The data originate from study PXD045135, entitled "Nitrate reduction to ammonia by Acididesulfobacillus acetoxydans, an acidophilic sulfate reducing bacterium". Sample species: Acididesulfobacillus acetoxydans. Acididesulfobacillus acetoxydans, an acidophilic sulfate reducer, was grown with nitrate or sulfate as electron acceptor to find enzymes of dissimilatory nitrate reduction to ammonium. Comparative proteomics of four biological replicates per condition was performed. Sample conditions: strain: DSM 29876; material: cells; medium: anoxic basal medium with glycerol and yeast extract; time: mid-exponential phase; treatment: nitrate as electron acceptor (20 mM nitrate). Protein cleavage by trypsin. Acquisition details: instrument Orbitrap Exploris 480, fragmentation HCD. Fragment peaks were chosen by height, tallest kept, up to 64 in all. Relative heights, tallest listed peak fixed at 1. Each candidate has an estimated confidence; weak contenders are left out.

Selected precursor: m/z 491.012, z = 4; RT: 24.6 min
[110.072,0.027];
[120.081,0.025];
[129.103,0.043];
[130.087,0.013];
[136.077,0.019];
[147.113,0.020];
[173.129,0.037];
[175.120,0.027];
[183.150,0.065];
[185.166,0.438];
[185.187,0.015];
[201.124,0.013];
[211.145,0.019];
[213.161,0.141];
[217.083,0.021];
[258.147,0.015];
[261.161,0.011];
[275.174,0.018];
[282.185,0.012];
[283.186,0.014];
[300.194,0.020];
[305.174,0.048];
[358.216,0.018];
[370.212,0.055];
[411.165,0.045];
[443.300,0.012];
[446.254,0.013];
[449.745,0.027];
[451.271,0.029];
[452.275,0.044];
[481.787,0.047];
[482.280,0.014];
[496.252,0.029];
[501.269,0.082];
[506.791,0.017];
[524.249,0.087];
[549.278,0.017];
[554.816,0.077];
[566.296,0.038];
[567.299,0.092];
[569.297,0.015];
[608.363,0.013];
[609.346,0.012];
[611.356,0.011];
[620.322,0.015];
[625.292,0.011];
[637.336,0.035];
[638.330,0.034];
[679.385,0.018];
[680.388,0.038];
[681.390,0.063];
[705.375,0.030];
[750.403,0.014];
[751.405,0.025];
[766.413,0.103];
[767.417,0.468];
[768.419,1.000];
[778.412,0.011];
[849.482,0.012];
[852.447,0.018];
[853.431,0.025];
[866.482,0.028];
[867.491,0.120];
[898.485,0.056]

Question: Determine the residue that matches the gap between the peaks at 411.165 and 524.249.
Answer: A residue mass of 113.084, that of leucine or isoleucine (L/I), matches the observed gap of 113.084.

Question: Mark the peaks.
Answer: imm H = 110.072 | imm F = 120.081 | y1-H2O = 129.103 | y1-NH3 = 130.087 | y1 = 147.113 | b2 = 217.083 | y2-NH3 = 258.147 | y2 = 275.174 | internal PIF = 358.216 | y9+++ = 370.212 | b4 = 411.165 | y7++ = 449.745 | a5 = 496.252 | y4 = 501.269 | b5 = 524.249 | y9++ = 554.816 | internal PIFLH = 608.363 | y5-H2O = 620.322 | b6 = 637.336 | y5 = 638.330 | y13-NH3++ = 767.417 | y7 = 898.485

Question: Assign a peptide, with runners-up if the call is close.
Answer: SEHGIITDPIFLHPEQK
Reliability: 99%
Not ruled out: nothing close
Likely interfering peptide: LVSIDYIR, 2+, precursor 489.79. Ions: y1 = 175.120 | b2 = 213.161 | b3 = 300.194 | y3 = 451.271 | y4 = 566.296 | y5 = 679.385 | y6 = 766.413